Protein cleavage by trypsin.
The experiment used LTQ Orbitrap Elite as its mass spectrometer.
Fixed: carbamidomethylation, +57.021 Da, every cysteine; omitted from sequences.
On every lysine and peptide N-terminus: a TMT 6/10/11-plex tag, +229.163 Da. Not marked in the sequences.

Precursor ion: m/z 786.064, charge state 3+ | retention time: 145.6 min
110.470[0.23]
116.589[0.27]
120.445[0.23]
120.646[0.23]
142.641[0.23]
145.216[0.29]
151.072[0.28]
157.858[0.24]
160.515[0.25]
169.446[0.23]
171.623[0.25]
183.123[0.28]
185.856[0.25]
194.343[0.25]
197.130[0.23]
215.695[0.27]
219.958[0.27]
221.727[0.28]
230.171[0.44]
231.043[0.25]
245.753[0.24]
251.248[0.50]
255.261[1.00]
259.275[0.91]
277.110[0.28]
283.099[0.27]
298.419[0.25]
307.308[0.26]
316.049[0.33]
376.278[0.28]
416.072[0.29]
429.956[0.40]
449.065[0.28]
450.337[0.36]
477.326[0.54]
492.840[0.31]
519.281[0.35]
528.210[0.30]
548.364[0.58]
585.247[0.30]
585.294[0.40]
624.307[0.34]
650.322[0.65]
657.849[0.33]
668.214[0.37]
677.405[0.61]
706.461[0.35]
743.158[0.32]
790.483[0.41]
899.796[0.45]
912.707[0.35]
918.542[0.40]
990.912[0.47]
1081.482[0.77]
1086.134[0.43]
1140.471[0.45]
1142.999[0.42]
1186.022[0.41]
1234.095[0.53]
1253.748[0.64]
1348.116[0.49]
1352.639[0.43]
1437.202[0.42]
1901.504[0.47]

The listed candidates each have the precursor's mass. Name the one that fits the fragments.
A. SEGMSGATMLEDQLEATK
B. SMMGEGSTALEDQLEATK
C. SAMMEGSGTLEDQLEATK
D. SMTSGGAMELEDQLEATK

The peptide is SAMMEGSGTLEDQLEATK (C). b and y ions matched in the spectrum: 7 for A, 7 for B, 9 for C and 7 for D.

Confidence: 0.99
Peak annotations: cleaved tag (230.171), y1 (376.278), y2 (477.326), b3 (519.281), y3 (548.364), b4 (650.322), y4 (677.405), y5 (790.483), y6 (918.542), b9 (1081.482)